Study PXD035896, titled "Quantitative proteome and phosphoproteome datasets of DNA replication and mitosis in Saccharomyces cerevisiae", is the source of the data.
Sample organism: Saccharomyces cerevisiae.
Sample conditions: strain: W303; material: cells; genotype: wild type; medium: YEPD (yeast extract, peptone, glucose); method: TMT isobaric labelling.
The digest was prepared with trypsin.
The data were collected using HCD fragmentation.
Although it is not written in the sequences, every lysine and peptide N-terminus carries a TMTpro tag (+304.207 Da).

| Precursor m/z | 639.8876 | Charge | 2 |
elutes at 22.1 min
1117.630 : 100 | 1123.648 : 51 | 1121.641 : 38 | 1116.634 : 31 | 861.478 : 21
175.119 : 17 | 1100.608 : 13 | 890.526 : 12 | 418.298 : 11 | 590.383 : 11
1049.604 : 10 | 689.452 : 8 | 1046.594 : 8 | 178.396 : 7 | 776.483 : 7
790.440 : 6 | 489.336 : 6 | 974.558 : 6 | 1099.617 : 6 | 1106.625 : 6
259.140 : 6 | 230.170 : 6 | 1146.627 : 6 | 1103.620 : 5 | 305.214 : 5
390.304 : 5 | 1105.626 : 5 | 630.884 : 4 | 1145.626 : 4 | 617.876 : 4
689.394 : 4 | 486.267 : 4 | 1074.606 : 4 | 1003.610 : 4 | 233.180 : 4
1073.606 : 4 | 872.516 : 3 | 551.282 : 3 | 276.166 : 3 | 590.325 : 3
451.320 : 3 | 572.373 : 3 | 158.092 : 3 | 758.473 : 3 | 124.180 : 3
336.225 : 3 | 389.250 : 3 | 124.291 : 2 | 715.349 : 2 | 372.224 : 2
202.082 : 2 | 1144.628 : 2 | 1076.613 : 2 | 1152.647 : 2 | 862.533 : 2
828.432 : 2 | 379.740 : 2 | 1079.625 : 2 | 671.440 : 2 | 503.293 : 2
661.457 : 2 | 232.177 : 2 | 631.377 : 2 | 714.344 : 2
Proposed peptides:
- LATVSNLTR	very strong, 99%
Modifications: only the fixed ones | Precursor mass error: -1.7 ppm | Explained intensity: 32% | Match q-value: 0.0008 | Species: Saccharomyces cerevisiae | Measured neutral mass: 1277.761 Da | Termini: one end was not made by the enzyme | Stretches of unproven order: none
Assignments:
mz,ion
158.092,y_1-NH3
175.119,y_1
259.140,y_2-NH3
276.166,y_2
305.214,intact tag
372.224,y_3-NH3
389.250,y_3
390.304,a_1
418.298,b_1
486.267,y_4-NH3
489.336,b_2
503.293,y_4
572.373,b_3-H2O
590.325,y_5
590.383,b_3
630.884,prec-H2O^2
631.377,prec-NH3^2
661.457,a_4
671.440,b_4-H2O
689.394,y_6
689.452,b_4
758.473,b_5-H2O
776.483,b_5
790.440,y_7
861.478,y_8
862.533,a_6
872.516,b_6-H2O
890.526,b_6
1003.610,b_7